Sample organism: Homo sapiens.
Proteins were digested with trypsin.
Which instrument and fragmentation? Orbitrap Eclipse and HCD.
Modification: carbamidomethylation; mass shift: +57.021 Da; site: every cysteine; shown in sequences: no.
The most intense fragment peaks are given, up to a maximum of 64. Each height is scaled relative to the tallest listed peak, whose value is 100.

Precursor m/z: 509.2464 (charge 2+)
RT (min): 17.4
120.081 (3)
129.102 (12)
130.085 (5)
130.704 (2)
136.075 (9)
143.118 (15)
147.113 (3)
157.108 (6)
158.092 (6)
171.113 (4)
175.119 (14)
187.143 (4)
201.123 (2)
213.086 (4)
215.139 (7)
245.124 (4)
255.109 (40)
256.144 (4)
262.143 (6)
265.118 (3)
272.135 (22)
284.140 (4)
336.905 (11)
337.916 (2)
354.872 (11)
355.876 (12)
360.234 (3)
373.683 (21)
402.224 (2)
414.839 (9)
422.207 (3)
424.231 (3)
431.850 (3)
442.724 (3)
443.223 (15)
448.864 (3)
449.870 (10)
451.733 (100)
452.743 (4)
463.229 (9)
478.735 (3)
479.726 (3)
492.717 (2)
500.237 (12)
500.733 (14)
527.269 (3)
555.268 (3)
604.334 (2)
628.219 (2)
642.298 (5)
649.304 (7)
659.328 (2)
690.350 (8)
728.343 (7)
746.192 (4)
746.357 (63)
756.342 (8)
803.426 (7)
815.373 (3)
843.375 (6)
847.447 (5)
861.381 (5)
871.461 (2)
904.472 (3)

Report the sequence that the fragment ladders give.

For the precursor at m/z 509.2464 in charge state 2+, the neutral mass is 1016.478 Da.

We read the y series from the C-terminus, starting from water plus a proton (19.018):
y1 175.119: +156.101 = R
y? 463.229: +288.110 = a gap consistent with C(+57.02) + K
y? 649.304: +186.075 = W
y? 746.357: +97.053 = P
MH+ exceeds the last y ion by 271.13, corresponding to a gap consistent with D + R

Starting from a proton (1.007), the b series reads from the N-terminus:
b2 272.135: +271.128 = a gap consistent with D + R
b4 555.268: +283.133 = a gap consistent with P + W
b5 642.298: +87.030 = S
b6 756.342: +114.044 = N
b7 843.375: +87.033 = S
Last b -> MH+ - H2O (whole peptide): 156.10 = R

What the steps support is (271.128 Da)PWSNSR; they leave the rest open.

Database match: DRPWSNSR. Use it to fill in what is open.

271.128 Da is DR, whose residues add up to 271.128.
Calculated mass 1016.479 Da; observed 1016.478 Da.

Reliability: secure
What each peak is: 175.119 is y1, 463.229 is y4, 649.304 is y5, 746.357 is y6, 373.683 is y6 2+, 451.733 is y7 2+, 272.135 is b2, 555.268 is b4, 642.298 is b5, 756.342 is b6, 843.375 is b7, 157.108 is y1-H2O, 158.092 is y1-NH3, 245.124 is y2-NH3, 728.343 is y6-H2O, 442.724 is y7-H2O 2+, 443.223 is y7-NH3 2+, 255.109 is b2-NH3, 527.269 is a4, 500.237 is p-H2O 2+, 500.733 is p-NH3 2+, 256.144 is PW-CO internal, 284.140 is PW internal